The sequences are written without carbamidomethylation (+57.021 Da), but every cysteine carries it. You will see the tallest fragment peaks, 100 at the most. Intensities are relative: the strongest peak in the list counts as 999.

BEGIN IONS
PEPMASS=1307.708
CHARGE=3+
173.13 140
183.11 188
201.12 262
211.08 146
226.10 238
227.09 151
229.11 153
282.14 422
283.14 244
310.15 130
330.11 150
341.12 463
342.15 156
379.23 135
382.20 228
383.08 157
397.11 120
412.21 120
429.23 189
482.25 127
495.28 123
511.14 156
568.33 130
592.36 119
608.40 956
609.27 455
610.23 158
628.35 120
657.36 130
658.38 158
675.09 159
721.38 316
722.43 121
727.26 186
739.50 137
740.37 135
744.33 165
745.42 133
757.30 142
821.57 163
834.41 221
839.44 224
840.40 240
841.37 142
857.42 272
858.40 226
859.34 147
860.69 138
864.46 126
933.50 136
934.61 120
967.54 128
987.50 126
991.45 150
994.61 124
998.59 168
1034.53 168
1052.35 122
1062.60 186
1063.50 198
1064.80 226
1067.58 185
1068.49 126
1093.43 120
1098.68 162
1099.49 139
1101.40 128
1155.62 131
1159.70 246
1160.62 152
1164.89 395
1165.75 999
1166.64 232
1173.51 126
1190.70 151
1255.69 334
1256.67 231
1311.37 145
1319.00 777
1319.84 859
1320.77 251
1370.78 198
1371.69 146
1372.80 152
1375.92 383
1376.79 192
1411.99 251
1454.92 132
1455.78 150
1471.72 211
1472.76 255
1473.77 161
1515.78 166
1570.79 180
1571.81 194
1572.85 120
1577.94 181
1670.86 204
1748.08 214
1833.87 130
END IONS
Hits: unknown
Observed mass: 3920.102 Da

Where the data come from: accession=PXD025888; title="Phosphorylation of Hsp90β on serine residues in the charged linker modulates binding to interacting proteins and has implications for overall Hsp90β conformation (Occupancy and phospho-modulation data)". Organism(s): Homo sapiens. Data acquired on Orbitrap Fusion. Fragments were measured at unit resolution, so match them within 0.5 m/z.